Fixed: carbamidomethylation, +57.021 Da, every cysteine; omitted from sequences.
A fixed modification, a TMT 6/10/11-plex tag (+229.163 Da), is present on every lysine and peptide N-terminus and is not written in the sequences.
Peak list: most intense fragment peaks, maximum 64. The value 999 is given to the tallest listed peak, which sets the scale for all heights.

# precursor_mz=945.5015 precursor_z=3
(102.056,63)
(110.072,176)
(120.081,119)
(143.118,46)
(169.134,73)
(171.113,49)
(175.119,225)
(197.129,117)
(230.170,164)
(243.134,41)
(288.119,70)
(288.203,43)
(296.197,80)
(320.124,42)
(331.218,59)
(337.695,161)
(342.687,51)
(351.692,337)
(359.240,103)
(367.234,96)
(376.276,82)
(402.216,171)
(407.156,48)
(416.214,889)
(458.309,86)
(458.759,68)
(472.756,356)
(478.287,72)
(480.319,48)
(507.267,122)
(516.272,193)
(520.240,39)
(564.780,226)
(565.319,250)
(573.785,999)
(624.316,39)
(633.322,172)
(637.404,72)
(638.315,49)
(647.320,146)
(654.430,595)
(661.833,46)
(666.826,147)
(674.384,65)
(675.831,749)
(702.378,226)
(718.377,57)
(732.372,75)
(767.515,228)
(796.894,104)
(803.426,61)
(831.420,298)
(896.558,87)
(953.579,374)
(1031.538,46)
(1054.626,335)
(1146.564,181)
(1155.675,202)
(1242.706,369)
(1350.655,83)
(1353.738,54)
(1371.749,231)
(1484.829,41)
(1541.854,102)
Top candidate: TFSHELSDFGLESTTGEIPVVAIR
How sure: 99%
Competing matches: none in contention
PTMs: only the fixed ones | Calculated mass: 2833.4701 Da | Precursor mass error: +4.4 ppm | Intensity explained: 92% | Cleavages seen: 22 of 23 | Protein match: Protein disulfide-isomerase A3 (Pdia3, P11598) | Residues: 306-329 | Observed mass: 2833.483 Da | Residues the ladder does not order: P19-V20
Peak annotations:
(102.056,63) <imm(E)>
(110.072,176) <imm(H)>
(120.081,119) <imm(F)>
(143.118,46) <GL-CO internal>
(169.134,73) <PV-CO internal>
(171.113,49) <GL internal>
(175.119,225) <y1>
(197.129,117) <PV internal>
(230.170,164) <whole tag>
(243.134,41) <EL internal>
(288.119,70) <TGE internal>
(288.203,43) <y2>
(296.197,80) <PVV internal>
(320.124,42) <DFG internal>
(331.218,59) <b1>
(337.695,161) <none>
(342.687,51) <b4-H2O 2+>
(351.692,337) <b4 2+>
(359.240,103) <y3>
(367.234,96) <PVVA internal>
(376.276,82) <none>
(402.216,171) <none>
(407.156,48) <SDFG internal>
(416.214,889) <b5 2+>
(458.309,86) <y4>
(458.759,68) <none>
(472.756,356) <b6 2+>
(478.287,72) <b2>
(480.319,48) <PVVAI internal>
(507.267,122) <b7-H2O 2+>
(516.272,193) <b7 2+>
(520.240,39) <none>
(564.780,226) <b8-H2O 2+>
(565.319,250) <b3>
(573.785,999) <b8 2+>
(624.316,39) <none>
(633.322,172) <none>
(637.404,72) <y6-NH3>
(638.315,49) <b9-H2O 2+>
(647.320,146) <b9 2+>
(654.430,595) <y6>
(661.833,46) <none>
(666.826,147) <b10-H2O 2+>
(674.384,65) <a4>
(675.831,749) <b10 2+>
(702.378,226) <b4>
(718.377,57) <none>
(732.372,75) <b11 2+>
(767.515,228) <y7>
(796.894,104) <b12 2+>
(803.426,61) <a5>
(831.420,298) <b5>
(896.558,87) <y8>
(953.579,374) <y9>
(1031.538,46) <b7>
(1054.626,335) <y10>
(1146.564,181) <b8>
(1155.675,202) <y11>
(1242.706,369) <y12>
(1350.655,83) <b10>
(1353.738,54) <y13-H2O>
(1371.749,231) <y13>
(1484.829,41) <y14>
(1541.854,102) <y15>

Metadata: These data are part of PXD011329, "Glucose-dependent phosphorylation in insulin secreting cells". Species of origin: Rattus norvegicus. Experimental condition: strain: INS-1E; material: cell lysate; medium: Krebs-Ringer bicarbonate HEPES buffer; extract: TiO2 phosphopeptide-enriched; multiplexed conditions: high glucose 16.7 mM and low glucose 2.5 mM at 5, 30 and 60 min. Proteins were cut into peptides with trypsin. Analysis was carried out on LTQ Orbitrap Elite.